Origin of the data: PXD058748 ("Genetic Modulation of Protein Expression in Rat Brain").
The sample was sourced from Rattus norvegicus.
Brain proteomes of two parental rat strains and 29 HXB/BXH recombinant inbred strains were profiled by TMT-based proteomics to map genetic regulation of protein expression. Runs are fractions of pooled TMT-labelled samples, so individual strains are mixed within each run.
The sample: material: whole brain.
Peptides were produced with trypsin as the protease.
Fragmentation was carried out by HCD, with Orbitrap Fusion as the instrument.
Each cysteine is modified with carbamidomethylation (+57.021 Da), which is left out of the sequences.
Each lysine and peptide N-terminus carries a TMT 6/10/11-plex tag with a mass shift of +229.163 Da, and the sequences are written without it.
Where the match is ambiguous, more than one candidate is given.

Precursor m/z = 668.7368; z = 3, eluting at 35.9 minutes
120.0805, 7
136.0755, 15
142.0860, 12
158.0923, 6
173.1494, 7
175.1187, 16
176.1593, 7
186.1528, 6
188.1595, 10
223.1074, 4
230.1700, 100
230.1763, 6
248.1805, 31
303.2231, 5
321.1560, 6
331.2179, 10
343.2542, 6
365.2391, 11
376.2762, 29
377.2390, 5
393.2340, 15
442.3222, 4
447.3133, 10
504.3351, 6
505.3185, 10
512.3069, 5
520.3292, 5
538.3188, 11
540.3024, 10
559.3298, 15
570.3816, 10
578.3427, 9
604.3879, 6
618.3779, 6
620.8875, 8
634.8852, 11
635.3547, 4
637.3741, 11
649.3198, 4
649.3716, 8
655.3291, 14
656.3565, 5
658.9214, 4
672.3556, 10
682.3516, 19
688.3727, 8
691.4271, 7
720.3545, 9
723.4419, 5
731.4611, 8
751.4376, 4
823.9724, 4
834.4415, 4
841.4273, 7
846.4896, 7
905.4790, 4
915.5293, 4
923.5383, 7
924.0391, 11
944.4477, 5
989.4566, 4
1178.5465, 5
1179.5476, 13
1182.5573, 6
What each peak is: y1 376.2762 | y2 504.3351 | y3 618.3779 | y4 731.4611 | y5 846.4896 | y7²⁺ 658.9214 | y8²⁺ 723.4419 | b1 331.2179 | b3 559.3298 | b4 688.3727 | b7²⁺ 637.3741 | a1 303.2231 | intact tag 230.1700
First choice: TIDELKDLNQK 0.99
Molecular formula: C80[13C]12H157N18[15N]3O27 | Matched intensity: 33% | Cleavages seen: 8 of 10 | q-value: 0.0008 | From protein: Kinesin family member 5A (Kif5a, A0A0G2K0Q2) | Residues whose order the peaks leave open: I2-D3, L5-K6